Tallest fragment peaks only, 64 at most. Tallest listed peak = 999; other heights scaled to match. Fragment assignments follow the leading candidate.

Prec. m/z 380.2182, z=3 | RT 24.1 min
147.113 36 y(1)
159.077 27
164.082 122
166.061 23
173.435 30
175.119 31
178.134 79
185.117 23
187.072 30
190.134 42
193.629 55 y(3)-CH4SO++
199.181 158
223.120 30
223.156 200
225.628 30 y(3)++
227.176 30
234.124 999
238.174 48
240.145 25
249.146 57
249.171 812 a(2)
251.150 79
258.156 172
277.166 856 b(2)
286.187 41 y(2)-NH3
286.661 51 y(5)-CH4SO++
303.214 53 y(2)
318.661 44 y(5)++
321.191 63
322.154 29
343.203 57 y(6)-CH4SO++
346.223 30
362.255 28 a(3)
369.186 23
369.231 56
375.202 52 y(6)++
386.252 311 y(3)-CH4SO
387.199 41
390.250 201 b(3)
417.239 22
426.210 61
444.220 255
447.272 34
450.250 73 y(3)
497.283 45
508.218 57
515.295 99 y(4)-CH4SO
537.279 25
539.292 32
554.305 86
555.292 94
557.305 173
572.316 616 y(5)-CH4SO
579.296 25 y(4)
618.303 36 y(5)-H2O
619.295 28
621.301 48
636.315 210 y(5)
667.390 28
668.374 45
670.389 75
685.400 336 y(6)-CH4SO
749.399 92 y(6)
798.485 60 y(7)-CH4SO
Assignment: (+26.02)-IHILGEM(+15.99)RK
Assignment confidence: highly likely, 85%
Modifications: an acetaldehyde adduct on the N-terminus and oxidation on M7
Precursor mass error: -0.1 ppm
Matched intensity: 54%
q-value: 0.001
Protein: Polyribonucleotide nucleotidyltransferase (pnp, Q18BI4)
Protein positions: 533-541
Species: Clostridioides difficile

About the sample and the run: This one is from Clostridioides difficile 630. RNA-binding proteins of Clostridium difficile strain 630 were captured from cell lysate with biotinylated bait RNAs on streptavidin beads and identified by mass spectrometry. Enzyme: trypsin. Mass spectrometer Orbitrap Fusion, fragmentation HCD.